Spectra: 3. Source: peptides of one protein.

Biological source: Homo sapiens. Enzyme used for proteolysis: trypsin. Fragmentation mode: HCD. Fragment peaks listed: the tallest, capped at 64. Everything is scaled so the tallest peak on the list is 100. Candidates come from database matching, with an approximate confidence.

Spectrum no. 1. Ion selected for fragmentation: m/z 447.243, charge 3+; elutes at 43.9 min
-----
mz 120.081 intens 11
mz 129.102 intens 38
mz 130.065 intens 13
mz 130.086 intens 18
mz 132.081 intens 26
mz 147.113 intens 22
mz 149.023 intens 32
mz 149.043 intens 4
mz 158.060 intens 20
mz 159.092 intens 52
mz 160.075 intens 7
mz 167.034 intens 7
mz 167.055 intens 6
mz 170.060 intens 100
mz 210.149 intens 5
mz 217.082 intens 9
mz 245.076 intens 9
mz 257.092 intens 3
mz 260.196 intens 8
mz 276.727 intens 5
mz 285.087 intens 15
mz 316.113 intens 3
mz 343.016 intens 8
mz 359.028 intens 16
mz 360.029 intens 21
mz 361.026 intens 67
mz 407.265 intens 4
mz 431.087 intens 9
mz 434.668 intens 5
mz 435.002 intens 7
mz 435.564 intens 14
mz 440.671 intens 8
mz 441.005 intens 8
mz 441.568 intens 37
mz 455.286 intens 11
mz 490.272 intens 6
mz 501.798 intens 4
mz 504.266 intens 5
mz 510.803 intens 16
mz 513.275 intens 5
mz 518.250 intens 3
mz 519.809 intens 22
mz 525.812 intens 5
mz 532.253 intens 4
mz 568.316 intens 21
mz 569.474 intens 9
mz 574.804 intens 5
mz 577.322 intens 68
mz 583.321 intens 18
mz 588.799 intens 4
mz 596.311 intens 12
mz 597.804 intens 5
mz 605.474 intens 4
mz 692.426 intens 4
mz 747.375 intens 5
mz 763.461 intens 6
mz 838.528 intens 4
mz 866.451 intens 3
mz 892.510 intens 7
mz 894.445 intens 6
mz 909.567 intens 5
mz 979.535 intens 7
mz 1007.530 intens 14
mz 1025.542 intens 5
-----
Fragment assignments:
y1 +K: 147.113
y2 +L: 260.196
y3 +F: 407.265
y6 +FRK: 838.528
y7 +A: 909.567
y7^2: 455.286
y8^2 +E: 519.809
y9^2 +D: 577.322
y1-H2O: 129.102
y1-NH3: 130.086
y8-H2O^2: 510.803
y9-H2O^2: 568.316
b8-NH3^2: 532.253
b9-NH3^2: 588.799
parent-NH3^3: 441.568
internal DEA: 316.113
F immonium: 120.081
W immonium: 159.092
Ranking: {"WDEAFRKFLK": "almost certain, 99%"}

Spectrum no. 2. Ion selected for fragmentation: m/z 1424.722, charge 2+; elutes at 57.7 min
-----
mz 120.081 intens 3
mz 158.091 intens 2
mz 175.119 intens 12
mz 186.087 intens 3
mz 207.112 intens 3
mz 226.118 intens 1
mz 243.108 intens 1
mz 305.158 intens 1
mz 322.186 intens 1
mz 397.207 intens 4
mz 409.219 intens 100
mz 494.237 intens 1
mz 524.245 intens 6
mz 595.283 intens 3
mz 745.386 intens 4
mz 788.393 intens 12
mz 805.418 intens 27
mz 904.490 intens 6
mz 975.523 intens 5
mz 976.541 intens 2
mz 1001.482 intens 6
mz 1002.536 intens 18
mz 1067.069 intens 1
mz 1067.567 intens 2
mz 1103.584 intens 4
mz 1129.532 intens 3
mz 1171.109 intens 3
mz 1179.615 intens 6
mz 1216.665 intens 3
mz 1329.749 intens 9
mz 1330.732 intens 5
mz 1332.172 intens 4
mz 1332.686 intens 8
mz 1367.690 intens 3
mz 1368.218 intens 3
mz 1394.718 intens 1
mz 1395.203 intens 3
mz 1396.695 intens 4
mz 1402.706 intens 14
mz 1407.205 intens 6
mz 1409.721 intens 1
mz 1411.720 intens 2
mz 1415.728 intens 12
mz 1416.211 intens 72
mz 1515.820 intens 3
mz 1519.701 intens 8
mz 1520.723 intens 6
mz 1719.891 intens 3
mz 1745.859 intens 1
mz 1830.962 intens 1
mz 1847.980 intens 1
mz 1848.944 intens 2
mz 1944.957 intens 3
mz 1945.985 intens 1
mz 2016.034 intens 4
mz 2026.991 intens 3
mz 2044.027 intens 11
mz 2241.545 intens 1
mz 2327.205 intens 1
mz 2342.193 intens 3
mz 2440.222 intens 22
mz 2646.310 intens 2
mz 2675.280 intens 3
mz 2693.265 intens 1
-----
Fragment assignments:
y1 +R: 175.119
y2 +F: 322.186
y3 +S: 409.219
y4 +D: 524.245
y5 +A: 595.283
y7 +PL: 805.418
y8 +V: 904.490
y9 +A: 975.523
y10 +Q: 1103.584
y11 +L: 1216.665
y12 +L: 1329.749
y14 +GE: 1515.820
y16 +GF: 1719.891
y17 +Q: 1847.980
y18^2 +R: 1002.536
y19^2 +E: 1067.069
y21^2 +PQ: 1179.615
y24^2 +GFT: 1332.172
y25^2 +A: 1367.690
b2 +NA: 186.087
b3 +G: 243.108
b9: 1001.482
b10 +Q: 1129.532
b14: 1519.701
b16 +LL: 1745.859
b18 +QA: 1944.957
b19 +V: 2044.027
b23: 2440.222
y2-NH3: 305.158
y7-NH3: 788.393
y21-NH3^2: 1171.109
y24-NH3: 2646.310
b19-NH3: 2026.991
a2: 158.091
a19: 2016.034
parent-H2O^2: 1415.728
parent-NH3^2: 1416.211
internal PQ: 226.118
internal PLAD: 397.207
F immonium: 120.081
y19^2 iso1: 1067.567
Ranking: {"NAGFTPQERQGFGELLQAVPLADSFR": "almost certain, 99%"}

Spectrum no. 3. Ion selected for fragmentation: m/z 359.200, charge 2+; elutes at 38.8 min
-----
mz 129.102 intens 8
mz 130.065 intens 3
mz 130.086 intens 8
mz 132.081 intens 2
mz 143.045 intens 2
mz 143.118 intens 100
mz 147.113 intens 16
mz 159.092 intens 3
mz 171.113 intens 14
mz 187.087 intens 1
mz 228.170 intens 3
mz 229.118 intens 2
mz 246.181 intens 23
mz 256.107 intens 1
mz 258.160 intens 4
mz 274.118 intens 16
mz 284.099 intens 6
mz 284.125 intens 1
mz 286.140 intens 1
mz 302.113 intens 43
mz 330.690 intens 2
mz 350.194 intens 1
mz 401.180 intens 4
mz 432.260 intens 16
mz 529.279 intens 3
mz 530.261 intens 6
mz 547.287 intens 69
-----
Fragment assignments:
y1 +K: 147.113
y2 +V: 246.181
y3 +W: 432.260
y4 +D: 547.287
y5^2 +L: 330.690
b2 +GL: 171.113
b3 +D: 286.140
y1-H2O: 129.102
y1-NH3: 130.086
y2-H2O: 228.170
y4-H2O: 529.279
y4-NH3: 530.261
a2: 143.118
parent-H2O^2: 350.194
internal LD: 229.118
internal DW-CO: 274.118
internal DW: 302.113
internal DWV: 401.180
W immonium: 159.092
Ranking: {"GLDWVK": "almost certain, 99%"}

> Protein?
DNA repair nuclease/redox regulator APEX1 (APEX1, P27695).

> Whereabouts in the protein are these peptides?
GLDWVK (80-85), WDEAFRKFLK (188-197), NAGFTPQERQGFGELLQAVPLADSFR (229-254).

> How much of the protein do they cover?
13% of the sequence (42 out of 318 residues).